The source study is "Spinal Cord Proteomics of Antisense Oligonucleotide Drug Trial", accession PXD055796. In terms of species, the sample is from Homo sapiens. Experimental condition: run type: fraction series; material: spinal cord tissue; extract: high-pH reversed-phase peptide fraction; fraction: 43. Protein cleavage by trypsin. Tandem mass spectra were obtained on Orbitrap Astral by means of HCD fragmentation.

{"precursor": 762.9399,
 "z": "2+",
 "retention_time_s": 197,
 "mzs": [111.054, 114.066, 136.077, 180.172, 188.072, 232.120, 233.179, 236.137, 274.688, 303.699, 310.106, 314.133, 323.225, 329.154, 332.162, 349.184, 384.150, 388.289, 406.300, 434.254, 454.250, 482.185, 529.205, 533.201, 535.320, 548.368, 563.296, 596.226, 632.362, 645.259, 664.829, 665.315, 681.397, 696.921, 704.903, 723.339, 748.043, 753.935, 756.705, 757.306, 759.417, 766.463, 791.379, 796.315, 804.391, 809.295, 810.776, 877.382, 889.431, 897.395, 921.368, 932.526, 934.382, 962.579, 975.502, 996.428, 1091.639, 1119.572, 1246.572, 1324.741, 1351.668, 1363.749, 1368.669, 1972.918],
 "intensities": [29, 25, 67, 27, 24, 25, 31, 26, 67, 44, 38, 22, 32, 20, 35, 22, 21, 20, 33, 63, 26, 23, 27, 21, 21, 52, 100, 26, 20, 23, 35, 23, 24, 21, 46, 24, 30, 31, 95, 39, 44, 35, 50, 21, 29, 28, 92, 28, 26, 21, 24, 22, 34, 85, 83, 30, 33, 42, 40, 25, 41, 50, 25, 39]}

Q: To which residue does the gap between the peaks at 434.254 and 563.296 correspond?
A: The residue mass of glutamate (E) is 129.043, which matches the gap of 129.042.

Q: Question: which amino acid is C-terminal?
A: Lysine, symbol K.

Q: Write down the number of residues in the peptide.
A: Residue count: 8.

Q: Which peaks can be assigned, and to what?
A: 766.46 is y4; 962.58 is y6 +PV; 434.25 is b1 +(+304.21)-E; 563.30 is b2 +E; 759.42 is b4 +PV; 753.94 is prec-H2O(2+)

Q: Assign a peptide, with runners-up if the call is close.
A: (+304.21)-EEPVSEVK(+304.21) [95%]

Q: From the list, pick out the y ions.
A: y4 and y6.

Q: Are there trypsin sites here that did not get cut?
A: It has none.